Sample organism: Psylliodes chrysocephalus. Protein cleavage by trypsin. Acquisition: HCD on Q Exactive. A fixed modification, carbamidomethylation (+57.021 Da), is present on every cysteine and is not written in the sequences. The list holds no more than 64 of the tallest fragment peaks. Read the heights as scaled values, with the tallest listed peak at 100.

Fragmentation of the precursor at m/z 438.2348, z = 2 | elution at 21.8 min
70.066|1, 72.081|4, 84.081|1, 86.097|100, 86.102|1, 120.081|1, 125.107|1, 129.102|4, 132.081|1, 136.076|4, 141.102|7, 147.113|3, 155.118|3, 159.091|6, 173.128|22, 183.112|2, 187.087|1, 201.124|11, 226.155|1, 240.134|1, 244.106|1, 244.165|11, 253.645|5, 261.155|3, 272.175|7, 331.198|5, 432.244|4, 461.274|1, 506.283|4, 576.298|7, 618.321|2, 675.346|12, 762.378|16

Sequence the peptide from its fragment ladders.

The precursor has m/z 438.2348 and charge 2+, which gives a neutral mass of 874.455 Da.

With water plus a proton (19.018) as the starting point, the y ladder from the C-terminus reads:
y1 147.113: +128.095 = K
y2 244.165: +97.052 = P
y3 331.198: +87.033 = S
y4 432.244: +101.046 = T
y5 618.321: +186.077 = W
y6 675.346: +57.025 = G
y7 762.378: +87.032 = S
Gap from the last y ion to MH+: 113.08 = L/I

Matched to LSGWTSPK, 874.455 Da calc. The masses do not tell L from I, so that choice is not read from the ladders.

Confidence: 0.99
Matched peaks:
ion	m/z
y1	147.113
y2	244.165
y3	331.198
y4	432.244
y5	618.321
y6	675.346
y7	762.378
b2	201.124
y1-H2O	129.102
y2-H2O	226.155
b2-H2O	183.112
b3-H2O	240.134
a2	173.128
int GW	244.106
Imm-P	70.066
Imm-K-NH3	84.081
Imm-L/I	86.097
Imm-W	159.091